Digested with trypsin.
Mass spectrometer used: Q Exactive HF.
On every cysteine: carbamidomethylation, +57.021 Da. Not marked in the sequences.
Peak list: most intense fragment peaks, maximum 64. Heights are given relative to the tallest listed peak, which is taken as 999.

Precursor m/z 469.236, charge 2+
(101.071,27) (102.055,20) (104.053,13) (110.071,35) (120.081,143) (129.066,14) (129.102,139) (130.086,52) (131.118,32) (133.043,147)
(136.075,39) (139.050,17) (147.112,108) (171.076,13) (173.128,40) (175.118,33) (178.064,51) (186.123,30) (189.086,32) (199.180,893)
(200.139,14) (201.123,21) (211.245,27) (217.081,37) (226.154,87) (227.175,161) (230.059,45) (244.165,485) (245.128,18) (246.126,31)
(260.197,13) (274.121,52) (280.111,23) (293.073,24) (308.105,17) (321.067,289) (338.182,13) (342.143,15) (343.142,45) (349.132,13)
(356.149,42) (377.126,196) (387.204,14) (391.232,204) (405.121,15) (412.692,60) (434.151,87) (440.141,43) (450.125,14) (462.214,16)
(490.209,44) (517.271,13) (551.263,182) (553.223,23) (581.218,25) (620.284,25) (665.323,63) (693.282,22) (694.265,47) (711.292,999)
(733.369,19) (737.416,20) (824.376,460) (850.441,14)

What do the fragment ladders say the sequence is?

Given a precursor m/z of 469.236 and a charge of 2+, the neutral mass equals 936.457 Da.

y ladder as read from the C-terminus, with water plus a proton (19.018) as the base:
y1 147.112: +128.094 = K
y2 244.165: +97.053 = P
y3 391.232: +147.067 = F
y4 551.263: +160.031 = C(+57.02)
y5 711.292: +160.029 = C(+57.02)
y6 824.376: +113.084 = L/I
From the last y ion to the whole peptide (MH+): 113.09 = L/I

Starting from a proton (1.007), the b series reads from the N-terminus:
b2 227.175: +226.168 = maybe L/I + L/I
b3 387.204: +160.029 = C(+57.02)

The match is LLCCFPK (calculated mass 936.456 Da). The masses do not tell L from I, so that choice is not read from the ladders.

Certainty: confident
Identified fragments: 147.112 y1; 244.165 y2; 391.232 y3; 551.263 y4; 711.292 y5; 356.149 y5^2+; 824.376 y6; 412.692 y6^2+; 227.175 b2; 387.204 b3; 129.102 y1-18; 130.086 y1-17; 226.154 y2-18; 694.265 y5-17; 199.180 a2; 245.128 int FP; 246.126 int LC-28; 274.121 int LC; 280.111 int CF-28; 293.073 int CC-28; 308.105 int CF; 321.067 int CC; 434.151 int LCC; 581.218 int LCCF; 120.081 immonium F; 133.043 immonium C(cam)